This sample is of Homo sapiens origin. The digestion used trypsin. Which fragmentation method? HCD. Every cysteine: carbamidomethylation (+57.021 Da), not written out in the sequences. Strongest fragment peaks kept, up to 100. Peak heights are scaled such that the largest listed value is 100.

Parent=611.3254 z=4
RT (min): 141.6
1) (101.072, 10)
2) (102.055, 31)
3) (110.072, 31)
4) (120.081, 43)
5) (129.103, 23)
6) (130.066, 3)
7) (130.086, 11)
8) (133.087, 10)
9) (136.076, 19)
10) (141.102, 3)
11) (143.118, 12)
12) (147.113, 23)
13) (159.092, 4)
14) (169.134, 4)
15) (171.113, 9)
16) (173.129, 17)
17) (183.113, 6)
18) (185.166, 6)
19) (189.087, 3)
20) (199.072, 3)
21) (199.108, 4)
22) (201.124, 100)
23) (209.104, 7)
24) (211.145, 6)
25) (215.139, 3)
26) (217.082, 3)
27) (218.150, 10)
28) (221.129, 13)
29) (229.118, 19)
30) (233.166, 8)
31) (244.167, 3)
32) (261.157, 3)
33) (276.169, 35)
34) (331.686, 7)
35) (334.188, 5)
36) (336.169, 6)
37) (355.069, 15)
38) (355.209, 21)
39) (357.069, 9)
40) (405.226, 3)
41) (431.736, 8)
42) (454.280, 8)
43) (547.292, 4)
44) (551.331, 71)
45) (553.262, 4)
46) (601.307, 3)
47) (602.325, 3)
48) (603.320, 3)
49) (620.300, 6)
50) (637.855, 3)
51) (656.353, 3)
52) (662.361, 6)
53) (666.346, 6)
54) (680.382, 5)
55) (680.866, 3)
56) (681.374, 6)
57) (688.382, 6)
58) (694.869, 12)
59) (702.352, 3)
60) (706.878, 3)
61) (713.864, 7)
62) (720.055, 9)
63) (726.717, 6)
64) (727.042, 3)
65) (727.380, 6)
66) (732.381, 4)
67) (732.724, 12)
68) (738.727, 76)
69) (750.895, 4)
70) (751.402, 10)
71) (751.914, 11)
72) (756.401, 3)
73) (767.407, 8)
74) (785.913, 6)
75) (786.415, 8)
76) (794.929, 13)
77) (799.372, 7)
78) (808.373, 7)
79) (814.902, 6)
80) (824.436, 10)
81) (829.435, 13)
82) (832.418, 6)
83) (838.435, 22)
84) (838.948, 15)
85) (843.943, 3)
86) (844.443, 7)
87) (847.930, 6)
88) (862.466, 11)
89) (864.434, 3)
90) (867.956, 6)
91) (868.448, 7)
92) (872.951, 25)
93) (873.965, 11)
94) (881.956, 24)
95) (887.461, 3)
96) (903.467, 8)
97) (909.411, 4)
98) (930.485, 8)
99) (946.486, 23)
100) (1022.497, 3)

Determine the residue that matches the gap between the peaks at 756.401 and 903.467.
Delta = 147.066; match: phenylalanine (F) (residue mass 147.068).

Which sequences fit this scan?
DLGQRVSFLTRDLSSSEPVHAK 0.99

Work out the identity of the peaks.
imm. Q = 101.072, imm. E = 102.055, imm. H = 110.072, imm. F = 120.081, y1-H2O+ = 129.103, y1-NH3+ = 130.086, internal-LG-CO = 143.118, y1+ = 147.113, internal-LG = 171.113, internal-SE-CO = 189.087, internal-SE-H2O = 199.072, a2+ = 201.124, internal-HA = 209.104, internal-LT = 215.139, internal-SE = 217.082, y2+ = 218.150, b2+ = 229.118, y5++ = 276.169, y6-H2O++ = 331.686, internal-PVH = 334.188, y3+ = 355.209, internal-PVHA = 405.226, y4+ = 454.280, y5+ = 551.331, y6-H2O+ = 662.361, y6+ = 680.382, b12++ = 694.869, y13++ = 713.864, y20+++ = 738.727, b13++ = 751.402, b7+ = 756.401, y7+ = 767.407, b14-H2O++ = 785.913, b14-NH3++ = 786.415, b14++ = 794.929, b15-H2O++ = 829.435, b15++ = 838.435, y15++ = 843.943, b16-H2O++ = 872.951, b16++ = 881.956, y16++ = 887.461, b8+ = 903.467, b17++ = 946.486